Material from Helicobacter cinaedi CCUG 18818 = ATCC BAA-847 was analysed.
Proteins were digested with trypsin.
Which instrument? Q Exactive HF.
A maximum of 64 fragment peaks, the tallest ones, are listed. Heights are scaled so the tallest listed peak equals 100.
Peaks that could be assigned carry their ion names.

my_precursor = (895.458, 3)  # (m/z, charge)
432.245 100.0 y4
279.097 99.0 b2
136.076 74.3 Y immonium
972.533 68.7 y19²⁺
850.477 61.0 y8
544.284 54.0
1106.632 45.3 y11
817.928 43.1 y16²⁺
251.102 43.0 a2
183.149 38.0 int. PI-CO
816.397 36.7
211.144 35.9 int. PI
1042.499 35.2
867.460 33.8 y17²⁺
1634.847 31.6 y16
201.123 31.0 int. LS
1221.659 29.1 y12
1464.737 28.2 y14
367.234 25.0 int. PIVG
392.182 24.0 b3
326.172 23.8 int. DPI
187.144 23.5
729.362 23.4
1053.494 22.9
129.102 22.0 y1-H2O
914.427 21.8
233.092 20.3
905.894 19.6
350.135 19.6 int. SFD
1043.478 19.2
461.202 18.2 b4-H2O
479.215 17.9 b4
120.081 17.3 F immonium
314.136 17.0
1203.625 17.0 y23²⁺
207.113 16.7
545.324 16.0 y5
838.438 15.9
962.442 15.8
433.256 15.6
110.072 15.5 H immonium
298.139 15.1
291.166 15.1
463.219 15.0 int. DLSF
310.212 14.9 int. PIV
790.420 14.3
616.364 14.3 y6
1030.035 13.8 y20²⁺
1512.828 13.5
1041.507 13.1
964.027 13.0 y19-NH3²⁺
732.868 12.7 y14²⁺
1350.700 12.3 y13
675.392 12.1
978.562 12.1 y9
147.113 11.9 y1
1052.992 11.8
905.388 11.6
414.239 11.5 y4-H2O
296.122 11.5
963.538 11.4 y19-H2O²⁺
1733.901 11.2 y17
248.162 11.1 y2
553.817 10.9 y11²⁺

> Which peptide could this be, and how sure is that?
YDLSFDPIVGINEN[Deamidated]GAKPHALPSTK - 99%